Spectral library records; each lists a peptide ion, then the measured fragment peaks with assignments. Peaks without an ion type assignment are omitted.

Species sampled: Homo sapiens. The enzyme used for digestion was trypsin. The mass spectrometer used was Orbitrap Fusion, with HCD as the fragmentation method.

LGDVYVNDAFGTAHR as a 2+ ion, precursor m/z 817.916
(110.072,0.342) Imm-H
(120.082,0.373) Imm-F
(136.077,0.720) Imm-Y
(143.119,0.168) a2
(171.114,0.197) b2
(175.120,0.716) y1
(286.143,0.821) b3
(357.218,0.414) a4
(385.215,0.194) b4
(520.283,0.197) a5
(541.287,0.285) y5
(548.278,0.195) b5
(688.362,0.262) y6
(759.400,0.566) y7
(808.907,0.283) parent-18^2+
(809.412,0.365) parent-18^2+ 13C
(874.437,0.249) y8
(988.475,1.000) y9
(1087.545,0.674) y10
(1250.614,0.670) y11
Confidence: 0.90